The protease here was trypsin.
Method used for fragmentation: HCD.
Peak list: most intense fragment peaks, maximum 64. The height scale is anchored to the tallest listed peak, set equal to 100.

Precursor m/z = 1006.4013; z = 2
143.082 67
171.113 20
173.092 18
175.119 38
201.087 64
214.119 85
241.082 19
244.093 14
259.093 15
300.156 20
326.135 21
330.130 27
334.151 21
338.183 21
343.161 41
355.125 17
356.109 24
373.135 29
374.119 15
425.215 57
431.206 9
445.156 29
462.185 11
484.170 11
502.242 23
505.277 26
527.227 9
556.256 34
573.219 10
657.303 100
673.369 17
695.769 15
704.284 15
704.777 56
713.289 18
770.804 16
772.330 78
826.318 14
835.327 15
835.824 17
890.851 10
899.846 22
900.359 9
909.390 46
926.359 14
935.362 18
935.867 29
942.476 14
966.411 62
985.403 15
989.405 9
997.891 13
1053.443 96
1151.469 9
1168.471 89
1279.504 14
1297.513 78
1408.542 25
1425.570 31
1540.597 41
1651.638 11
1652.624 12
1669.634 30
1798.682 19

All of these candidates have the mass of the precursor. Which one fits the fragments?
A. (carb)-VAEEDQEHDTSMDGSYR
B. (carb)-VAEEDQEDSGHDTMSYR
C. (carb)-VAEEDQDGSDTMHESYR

Select B ((carb)-VAEEDQEDSGHDTMSYR). Matched ions (b and y): 17 for A, 24 for B and 16 for C.

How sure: 99%
Matched peaks:
y1 175.119
y2 338.183
y3 425.215
y4 556.256
y5 657.303
y6 772.330
y7 909.390
y8 966.411
y9 1053.443
y9^2 527.227
y10 1168.471
y11 1297.513
y12 1425.570
y12^2 713.289
y13 1540.597
y13^2 770.804
y14 1669.634
y14^2 835.327
y15 1798.682
y15^2 899.846
y16^2 935.362
b1 143.082
b2 214.119
b3 343.161
y11-H2O 1279.504
y12-NH3 1408.542
y12-H2O^2 704.284
y12-NH3^2 704.777
y14-H2O 1651.638
y14-NH3 1652.624
y16-H2O^2 926.359
b7-H2O 826.318
precursor-NH3^2 997.891
internal-AE-CO 173.092
internal-AE 201.087
internal-EE-H2O 241.082
internal-DQ 244.093
internal-EE 259.093
internal-AEE 330.130
internal-EDQ-H2O 355.125
internal-EED-H2O 356.109
internal-EDQ 373.135
internal-EED 374.119
internal-AEED 445.156
y14^2 iso1 835.824
y16^2 iso1 935.867